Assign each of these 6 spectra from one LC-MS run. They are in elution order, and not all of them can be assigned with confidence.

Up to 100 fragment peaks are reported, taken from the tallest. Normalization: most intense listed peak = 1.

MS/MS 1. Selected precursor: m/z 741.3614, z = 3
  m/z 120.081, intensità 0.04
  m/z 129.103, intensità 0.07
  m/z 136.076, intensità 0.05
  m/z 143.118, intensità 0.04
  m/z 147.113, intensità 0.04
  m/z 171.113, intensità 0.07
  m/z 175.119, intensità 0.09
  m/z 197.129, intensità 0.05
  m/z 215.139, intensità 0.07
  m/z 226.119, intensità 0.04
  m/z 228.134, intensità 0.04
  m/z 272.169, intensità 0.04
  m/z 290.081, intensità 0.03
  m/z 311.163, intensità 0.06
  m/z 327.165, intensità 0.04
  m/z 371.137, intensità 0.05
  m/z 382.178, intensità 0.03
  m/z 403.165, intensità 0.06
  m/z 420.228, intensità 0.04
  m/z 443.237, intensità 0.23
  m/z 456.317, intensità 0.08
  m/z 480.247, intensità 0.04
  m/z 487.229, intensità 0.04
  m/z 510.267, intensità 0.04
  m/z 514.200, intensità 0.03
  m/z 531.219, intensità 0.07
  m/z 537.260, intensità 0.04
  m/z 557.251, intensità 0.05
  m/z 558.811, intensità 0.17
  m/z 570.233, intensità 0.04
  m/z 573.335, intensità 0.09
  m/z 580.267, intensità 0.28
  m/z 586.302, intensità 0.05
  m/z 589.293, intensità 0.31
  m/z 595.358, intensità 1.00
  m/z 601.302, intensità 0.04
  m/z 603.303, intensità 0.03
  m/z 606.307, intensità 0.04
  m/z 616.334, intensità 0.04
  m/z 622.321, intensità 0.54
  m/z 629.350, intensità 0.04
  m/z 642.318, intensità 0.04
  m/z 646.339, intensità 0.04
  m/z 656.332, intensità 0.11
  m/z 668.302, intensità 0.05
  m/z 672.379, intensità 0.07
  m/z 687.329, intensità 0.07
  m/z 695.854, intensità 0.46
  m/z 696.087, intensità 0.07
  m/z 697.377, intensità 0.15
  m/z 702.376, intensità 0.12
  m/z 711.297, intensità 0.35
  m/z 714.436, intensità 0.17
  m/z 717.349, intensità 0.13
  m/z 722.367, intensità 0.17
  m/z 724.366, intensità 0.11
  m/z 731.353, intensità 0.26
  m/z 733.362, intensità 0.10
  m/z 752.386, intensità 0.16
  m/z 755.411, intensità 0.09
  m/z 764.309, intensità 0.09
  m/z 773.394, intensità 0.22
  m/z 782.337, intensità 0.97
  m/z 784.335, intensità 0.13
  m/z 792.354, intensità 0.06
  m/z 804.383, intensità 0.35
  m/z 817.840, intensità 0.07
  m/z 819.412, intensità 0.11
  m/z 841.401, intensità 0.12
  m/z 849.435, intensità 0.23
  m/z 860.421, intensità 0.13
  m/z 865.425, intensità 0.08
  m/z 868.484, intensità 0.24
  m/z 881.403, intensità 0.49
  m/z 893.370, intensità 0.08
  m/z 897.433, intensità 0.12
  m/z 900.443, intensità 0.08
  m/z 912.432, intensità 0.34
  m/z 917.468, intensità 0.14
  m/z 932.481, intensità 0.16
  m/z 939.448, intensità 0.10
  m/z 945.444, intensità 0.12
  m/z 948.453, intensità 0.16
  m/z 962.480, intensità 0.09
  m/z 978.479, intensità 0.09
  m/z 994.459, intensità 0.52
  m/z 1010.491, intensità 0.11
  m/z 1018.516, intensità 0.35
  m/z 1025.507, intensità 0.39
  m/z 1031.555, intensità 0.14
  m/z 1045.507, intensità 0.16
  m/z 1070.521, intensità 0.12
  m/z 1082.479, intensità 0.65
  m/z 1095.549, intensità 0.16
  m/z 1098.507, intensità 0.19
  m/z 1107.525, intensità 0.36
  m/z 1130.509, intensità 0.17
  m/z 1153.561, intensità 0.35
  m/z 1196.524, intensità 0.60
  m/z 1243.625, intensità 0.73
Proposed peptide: ELGQC(+57.02)EIFPQTISHHPNGR at M+2
Probability: 0.99
Annotated peaks: 1243.625 y11; 622.321 y11^2; 695.854 y12^2; 804.383 y7; 1018.516 y9; 443.237 y4; 752.386 y13^2; 917.468 y8; 717.349 y6; 175.119 y1; 900.443 y8-NH3; 687.329 y12-NH3^2; 531.219 internal QC(+57.02)EI; 215.139 a2; 403.165 internal C(+57.02)EI; 570.233 b5-H2O; 120.081 immonium F; 327.165 internal PQT

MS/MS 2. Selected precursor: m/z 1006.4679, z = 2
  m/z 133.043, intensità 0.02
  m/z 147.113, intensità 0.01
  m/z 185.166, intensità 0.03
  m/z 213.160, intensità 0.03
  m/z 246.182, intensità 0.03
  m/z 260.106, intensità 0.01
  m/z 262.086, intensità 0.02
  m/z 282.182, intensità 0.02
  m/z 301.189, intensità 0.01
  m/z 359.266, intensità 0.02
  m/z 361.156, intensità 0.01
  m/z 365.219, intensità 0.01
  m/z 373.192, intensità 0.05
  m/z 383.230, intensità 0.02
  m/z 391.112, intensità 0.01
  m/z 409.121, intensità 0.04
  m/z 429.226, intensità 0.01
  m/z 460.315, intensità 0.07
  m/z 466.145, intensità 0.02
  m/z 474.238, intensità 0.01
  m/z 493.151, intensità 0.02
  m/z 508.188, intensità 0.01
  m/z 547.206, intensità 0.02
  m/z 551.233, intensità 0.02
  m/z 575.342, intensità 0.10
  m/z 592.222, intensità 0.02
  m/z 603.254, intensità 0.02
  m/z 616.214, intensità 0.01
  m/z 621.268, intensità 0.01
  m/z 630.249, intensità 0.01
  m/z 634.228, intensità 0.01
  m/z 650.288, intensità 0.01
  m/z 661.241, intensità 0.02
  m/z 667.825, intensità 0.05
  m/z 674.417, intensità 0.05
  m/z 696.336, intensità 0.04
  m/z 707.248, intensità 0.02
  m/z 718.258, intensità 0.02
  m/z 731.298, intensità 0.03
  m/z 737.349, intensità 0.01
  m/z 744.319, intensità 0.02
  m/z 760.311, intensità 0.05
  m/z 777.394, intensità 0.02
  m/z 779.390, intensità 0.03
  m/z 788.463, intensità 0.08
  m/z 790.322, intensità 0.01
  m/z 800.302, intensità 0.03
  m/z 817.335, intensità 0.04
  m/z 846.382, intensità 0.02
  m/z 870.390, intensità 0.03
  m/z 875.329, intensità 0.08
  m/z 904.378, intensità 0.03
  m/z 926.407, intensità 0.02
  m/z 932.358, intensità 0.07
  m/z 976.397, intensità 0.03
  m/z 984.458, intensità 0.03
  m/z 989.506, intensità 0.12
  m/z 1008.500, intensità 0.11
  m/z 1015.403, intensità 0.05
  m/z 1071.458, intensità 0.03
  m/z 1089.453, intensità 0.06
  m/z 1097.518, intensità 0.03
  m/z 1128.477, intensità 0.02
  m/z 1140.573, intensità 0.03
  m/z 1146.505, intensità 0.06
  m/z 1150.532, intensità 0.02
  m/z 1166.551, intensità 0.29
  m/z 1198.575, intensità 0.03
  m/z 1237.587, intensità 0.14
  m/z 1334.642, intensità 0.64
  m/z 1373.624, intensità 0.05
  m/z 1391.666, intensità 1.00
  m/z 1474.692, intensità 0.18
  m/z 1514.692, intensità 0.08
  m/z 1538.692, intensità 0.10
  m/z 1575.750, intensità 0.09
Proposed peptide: IVC(+57.02)TM(+15.99)GPAC(+57.02)W(+31.99)NVDTLVK
Probability: 0.90
Annotated peaks: 1391.666 y12; 1334.642 y11; 1166.551 y9; 1474.692 y13-CH4SO; 1237.587 y10; 575.342 y5; 1538.692 y13; 1575.750 y14-CH4SO; 460.315 y4; 373.192 b3; 760.311 internal PAC(+57.02)W(+31.99)NV; 667.825 y11^2; 696.336 y12^2; 409.121 internal C(+57.02)TM(+15.99); 185.166 a2; 246.182 y2; 213.160 b2; 262.086 internal C(+57.02)T; 661.241 internal PAC(+57.02)W(+31.99)N; 133.043 immonium C(cam); 359.266 y3; 592.222 internal C(+57.02)W(+31.99)NV; 493.151 internal C(+57.02)W(+31.99)N; 466.145 internal C(+57.02)TM(+15.99)G; 846.382 b8; 147.113 y1; 260.106 internal VC(+57.02); 391.112 internal C(+57.02)TM(+15.99)-H2O; 621.268 b5; 474.238 b4; 361.156 internal VC(+57.02)T; 508.188 internal VC(+57.02)TM(+15.99)

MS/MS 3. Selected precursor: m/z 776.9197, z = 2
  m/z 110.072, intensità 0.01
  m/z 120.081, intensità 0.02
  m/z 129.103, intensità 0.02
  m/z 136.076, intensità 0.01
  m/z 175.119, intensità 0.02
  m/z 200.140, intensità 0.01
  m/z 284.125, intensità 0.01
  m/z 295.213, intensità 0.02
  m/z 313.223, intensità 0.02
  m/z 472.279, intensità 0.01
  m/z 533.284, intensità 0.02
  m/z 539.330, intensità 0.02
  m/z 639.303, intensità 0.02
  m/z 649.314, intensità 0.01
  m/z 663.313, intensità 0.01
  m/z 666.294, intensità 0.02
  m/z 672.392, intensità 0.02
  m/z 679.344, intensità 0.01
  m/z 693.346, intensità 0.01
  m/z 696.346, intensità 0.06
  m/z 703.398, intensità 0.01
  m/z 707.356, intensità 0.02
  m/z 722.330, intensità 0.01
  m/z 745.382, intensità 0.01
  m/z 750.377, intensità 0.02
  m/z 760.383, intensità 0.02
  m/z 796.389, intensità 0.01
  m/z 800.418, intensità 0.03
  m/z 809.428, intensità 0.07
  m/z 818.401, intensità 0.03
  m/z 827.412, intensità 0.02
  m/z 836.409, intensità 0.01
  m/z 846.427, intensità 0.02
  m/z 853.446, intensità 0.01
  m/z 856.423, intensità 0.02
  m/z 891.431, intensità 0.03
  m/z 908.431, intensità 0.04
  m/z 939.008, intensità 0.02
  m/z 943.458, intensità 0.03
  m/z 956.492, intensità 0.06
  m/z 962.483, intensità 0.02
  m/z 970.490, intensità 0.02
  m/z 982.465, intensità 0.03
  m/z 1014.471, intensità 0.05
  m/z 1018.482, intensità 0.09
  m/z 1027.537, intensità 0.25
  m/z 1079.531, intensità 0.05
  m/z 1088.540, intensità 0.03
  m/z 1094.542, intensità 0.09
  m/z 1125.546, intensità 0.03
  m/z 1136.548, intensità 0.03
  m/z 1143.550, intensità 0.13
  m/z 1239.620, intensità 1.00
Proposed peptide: KAIPDAFIYFNPR at M+1
Probability: 0.99
Annotated peaks: 1239.620 y10; 1027.537 y8; 809.428 y6; 696.346 y5; 956.492 y7; 1125.546 y9-NH3; 313.223 b3; 295.213 b3-H2O; 533.284 y4; 120.081 immonium F; 175.119 y1; 136.076 immonium Y; 200.140 b2; 284.125 internal PDA

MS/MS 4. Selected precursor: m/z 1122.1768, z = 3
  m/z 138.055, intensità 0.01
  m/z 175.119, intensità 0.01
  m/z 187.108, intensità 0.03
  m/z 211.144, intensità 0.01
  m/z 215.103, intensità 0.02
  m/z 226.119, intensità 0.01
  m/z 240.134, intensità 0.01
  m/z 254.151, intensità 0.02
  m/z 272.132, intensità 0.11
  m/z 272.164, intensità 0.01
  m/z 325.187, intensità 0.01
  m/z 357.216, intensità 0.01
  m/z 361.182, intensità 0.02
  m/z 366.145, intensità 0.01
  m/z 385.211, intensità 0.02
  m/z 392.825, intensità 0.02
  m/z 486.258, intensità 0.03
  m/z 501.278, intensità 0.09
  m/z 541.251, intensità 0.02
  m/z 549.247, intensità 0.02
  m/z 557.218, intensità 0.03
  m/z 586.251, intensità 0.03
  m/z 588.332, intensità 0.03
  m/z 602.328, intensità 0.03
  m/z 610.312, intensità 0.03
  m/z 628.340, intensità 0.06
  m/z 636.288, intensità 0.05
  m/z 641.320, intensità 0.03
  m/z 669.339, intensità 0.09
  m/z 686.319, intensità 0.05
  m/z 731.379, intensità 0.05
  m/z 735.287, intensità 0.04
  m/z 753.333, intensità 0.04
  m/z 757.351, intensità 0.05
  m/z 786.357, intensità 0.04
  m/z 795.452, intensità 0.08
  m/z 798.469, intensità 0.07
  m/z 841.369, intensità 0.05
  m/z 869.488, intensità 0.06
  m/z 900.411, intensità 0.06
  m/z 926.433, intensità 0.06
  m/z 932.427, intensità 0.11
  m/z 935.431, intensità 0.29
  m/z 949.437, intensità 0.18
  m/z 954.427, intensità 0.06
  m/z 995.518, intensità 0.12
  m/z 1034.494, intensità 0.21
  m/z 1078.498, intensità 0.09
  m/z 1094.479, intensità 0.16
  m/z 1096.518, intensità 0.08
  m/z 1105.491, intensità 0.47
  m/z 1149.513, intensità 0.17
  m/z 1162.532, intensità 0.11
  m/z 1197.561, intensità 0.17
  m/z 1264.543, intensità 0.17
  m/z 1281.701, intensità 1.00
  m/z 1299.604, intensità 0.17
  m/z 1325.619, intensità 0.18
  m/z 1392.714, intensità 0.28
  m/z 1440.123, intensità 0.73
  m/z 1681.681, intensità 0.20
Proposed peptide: DVGLTPTDNEISNLVDC(+57.02)EKDAEW(+31.99)ETPTAGR
Probability: 0.40
Annotated peaks: 1440.123 y25^2; 1105.491 y19^2; 1681.681 y14; 949.437 y8; 1264.543 y11; 1149.513 y10; 932.427 y8-NH3; 1078.498 y9; 501.278 y5; 841.369 y14^2; 731.379 y7; 557.218 internal PTDNE; 602.328 y6; 187.108 a2; 486.258 b5; 385.211 b4; 215.103 b2; 254.151 internal GLT-H2O; 357.216 a4; 175.119 y1; 272.164 internal GLT

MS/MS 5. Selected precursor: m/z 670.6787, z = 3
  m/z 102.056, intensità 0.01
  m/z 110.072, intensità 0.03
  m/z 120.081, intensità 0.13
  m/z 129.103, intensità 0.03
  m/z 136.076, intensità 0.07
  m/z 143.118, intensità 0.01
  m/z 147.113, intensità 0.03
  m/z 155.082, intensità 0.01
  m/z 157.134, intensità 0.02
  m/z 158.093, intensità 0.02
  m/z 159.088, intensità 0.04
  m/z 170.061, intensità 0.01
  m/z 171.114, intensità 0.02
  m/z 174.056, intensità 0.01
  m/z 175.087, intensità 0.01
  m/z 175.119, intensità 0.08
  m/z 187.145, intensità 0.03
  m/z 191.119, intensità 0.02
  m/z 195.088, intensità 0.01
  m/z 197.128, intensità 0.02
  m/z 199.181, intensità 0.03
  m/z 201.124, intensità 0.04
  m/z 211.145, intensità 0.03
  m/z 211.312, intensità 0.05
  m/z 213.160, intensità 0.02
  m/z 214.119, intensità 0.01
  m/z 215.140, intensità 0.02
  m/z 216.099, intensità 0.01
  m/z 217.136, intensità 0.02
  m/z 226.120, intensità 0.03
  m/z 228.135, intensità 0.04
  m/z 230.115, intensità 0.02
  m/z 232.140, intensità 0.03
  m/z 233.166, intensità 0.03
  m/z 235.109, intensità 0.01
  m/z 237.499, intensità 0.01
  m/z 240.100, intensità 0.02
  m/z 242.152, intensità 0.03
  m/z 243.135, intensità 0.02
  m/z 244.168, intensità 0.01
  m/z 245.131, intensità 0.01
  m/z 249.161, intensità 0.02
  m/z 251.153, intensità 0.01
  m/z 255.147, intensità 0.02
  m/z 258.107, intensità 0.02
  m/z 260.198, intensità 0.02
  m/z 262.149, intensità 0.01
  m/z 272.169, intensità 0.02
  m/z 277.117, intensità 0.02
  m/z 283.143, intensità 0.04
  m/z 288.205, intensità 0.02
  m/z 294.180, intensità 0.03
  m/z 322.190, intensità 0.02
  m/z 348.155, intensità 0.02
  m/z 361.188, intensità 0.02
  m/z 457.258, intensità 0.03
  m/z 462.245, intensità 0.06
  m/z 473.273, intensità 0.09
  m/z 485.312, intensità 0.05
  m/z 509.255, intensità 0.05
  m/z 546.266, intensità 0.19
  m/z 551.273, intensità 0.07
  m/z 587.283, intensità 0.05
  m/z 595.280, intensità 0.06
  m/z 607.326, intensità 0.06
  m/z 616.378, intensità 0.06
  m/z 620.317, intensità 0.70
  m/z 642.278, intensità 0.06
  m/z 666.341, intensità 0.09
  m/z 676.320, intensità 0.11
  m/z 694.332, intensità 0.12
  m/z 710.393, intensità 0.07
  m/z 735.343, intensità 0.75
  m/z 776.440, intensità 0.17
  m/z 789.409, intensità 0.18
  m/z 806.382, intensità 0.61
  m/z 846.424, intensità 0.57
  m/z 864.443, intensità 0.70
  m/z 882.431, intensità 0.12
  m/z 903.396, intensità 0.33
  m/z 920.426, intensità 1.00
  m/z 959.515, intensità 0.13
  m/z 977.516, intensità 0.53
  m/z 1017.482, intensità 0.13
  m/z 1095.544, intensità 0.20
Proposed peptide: EALGHWLGLLNADGW(+31.99)IGR
Probability: 0.85
Annotated peaks: 920.426 y8; 735.343 y6; 864.443 b8; 620.317 y5; 806.382 y7; 846.424 b8-H2O; 977.516 b9; 903.396 y8-NH3; 546.266 y4-NH3; 789.409 b7-H2O; 959.515 b9-H2O; 694.332 b6; 676.320 b6-H2O; 666.341 a6; 175.119 y1; 228.135 internal LN; 242.152 internal ALG; 110.072 immonium H; 232.140 y2; 158.093 y1-NH3; 171.114 internal LG; 143.118 internal LG-CO; 195.088 internal GH; 102.056 a1

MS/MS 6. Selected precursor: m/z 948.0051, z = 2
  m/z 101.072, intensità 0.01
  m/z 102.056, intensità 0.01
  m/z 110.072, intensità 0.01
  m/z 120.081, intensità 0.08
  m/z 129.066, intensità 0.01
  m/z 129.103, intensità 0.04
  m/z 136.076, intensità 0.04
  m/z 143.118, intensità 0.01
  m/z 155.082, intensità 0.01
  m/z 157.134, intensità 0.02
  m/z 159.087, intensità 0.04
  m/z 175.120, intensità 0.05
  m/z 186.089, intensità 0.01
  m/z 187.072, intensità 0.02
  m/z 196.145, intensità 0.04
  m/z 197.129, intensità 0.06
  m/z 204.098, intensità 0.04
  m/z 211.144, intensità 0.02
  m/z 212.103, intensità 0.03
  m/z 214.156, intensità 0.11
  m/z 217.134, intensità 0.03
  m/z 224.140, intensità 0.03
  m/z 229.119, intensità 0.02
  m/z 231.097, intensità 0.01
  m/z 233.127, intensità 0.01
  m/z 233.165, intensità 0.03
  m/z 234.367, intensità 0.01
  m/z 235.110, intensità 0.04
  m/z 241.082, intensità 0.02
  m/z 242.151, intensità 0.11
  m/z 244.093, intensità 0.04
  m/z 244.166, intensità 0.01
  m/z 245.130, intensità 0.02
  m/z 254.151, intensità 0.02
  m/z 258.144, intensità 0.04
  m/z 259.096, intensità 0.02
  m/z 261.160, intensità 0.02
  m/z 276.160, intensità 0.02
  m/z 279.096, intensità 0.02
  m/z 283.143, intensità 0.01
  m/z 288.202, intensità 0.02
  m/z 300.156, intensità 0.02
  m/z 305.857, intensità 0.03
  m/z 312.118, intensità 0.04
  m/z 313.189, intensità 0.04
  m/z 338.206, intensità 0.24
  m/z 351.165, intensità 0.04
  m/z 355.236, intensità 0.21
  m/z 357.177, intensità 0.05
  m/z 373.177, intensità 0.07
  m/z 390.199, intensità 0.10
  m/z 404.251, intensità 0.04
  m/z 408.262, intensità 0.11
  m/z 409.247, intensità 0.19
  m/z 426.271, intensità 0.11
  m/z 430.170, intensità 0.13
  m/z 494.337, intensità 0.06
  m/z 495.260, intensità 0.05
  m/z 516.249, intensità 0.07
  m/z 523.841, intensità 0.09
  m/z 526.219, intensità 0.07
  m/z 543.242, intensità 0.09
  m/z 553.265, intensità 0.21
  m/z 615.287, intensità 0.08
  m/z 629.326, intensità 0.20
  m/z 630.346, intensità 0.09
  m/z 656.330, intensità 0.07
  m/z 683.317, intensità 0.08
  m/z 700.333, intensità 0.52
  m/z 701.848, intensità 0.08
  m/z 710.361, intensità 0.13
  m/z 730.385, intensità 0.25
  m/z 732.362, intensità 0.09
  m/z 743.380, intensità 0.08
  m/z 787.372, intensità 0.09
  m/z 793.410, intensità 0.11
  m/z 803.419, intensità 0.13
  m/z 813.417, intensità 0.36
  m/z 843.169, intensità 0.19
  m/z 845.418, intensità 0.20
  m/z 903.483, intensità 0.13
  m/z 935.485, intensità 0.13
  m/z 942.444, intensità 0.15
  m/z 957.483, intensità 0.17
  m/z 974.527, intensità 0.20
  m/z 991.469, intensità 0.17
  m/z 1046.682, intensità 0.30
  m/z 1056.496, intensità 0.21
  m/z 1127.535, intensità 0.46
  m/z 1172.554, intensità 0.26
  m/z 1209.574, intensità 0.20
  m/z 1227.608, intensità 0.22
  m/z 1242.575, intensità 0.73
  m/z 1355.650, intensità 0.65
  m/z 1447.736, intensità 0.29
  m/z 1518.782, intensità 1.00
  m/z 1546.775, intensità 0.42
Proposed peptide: QLLAILDANEIFYNEK at M+1
Probability: 0.99
Annotated peaks: 1242.575 y10; 1355.650 y11; 700.333 y5; 1127.535 y9; 813.417 y6; 338.206 b3-NH3; 553.265 y4; 1056.496 y8; 355.236 b3; 409.247 b4-NH3; 942.444 y7; 214.156 a2; 408.262 b4-H2O; 426.271 b4; 242.151 b2; 390.199 y3; 120.081 immonium F; 683.317 y5-NH3; 373.177 y3-NH3; 357.177 internal NEI; 129.103 y1-H2O; 136.076 immonium Y; 244.093 internal NE; 258.144 y2-H2O; 224.140 b2-H2O; 233.165 internal IF-CO; 261.160 internal IF; 229.119 internal LD; 300.156 internal LDA; 187.072 internal DA; 276.160 y2; 101.072 a1; 186.089 internal AN; 102.056 immonium E

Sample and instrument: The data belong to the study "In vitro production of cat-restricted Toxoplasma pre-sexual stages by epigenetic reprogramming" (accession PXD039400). Species listed for the study: Homo sapiens and Toxoplasma gondii RH. The sample: strain: RH AP2XII-1 mAID / AP2XI-2 mAID; material: infected human foreskin fibroblast cells; genotype: AP2XII-1 and AP2XI-2 conditional double knockdown (auxin-inducible degron); treatment: indole-3-acetic acid (AP2 depletion); time: 48 h; medium: DMEM with 10% fetal bovine serum. Enzyme used for proteolysis: trypsin. Instrument | Q Exactive HF.